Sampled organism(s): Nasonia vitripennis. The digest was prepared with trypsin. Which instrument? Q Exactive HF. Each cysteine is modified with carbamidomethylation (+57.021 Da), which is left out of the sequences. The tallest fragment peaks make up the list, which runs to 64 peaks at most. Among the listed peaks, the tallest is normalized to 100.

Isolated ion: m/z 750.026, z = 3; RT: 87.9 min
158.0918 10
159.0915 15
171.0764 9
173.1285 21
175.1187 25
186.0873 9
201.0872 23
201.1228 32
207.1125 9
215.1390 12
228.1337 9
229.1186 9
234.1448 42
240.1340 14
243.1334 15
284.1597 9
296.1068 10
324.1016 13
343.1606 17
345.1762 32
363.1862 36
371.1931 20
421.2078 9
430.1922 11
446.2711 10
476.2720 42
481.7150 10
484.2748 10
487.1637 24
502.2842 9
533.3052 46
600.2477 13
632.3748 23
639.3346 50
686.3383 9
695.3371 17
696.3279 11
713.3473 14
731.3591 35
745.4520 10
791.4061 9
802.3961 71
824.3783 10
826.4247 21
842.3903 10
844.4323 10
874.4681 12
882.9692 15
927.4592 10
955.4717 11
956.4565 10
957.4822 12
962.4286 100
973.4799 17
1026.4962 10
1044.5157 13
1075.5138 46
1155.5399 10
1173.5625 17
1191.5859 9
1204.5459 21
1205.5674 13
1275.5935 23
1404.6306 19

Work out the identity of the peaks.
234.1448  y2 +SK
363.1862  y3 +E
476.2720  y4 +I
639.3346  y5 +Y
802.3961  y6 +Y
962.4286  y7 +C
481.7150  y7++
1075.5138  y8 +L
1204.5459  y9 +E
1275.5935  y10 +A
1404.6306  y11 +E
201.1228  b2 +IS
502.2842  b5 +TSI
731.3591  b7 +ND
844.4323  b8 +I
973.4799  b9 +E
1044.5157  b10 +A
1173.5625  b11 +E
345.1762  y3-H2O
284.1597  b3-H2O
371.1931  b4-H2O
484.2748  b5-H2O
713.3473  b7-H2O
826.4247  b8-H2O
955.4717  b9-H2O
956.4565  b9-NH3
1026.4962  b10-H2O
1155.5399  b11-H2O
173.1285  a2
201.0872  int EA
215.1390  int IE-CO
228.1337  int IN
229.1186  int DI
243.1334  int IE
296.1068  int CY-CO
324.1016  int CY
343.1606  int IND
430.1922  int SIND
487.1637  int CYY
600.2477  int LCYY

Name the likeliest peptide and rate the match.
ISTSINDIEAELCYYIESK [99%]

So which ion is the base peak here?
m/z 962.4286 is identified as y7, representing the last 7 residues (CYYIESK), charge 1+.

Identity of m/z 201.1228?
m/z 201.1228 is identified as b2, representing the first 2 residues (IS), charge 1+.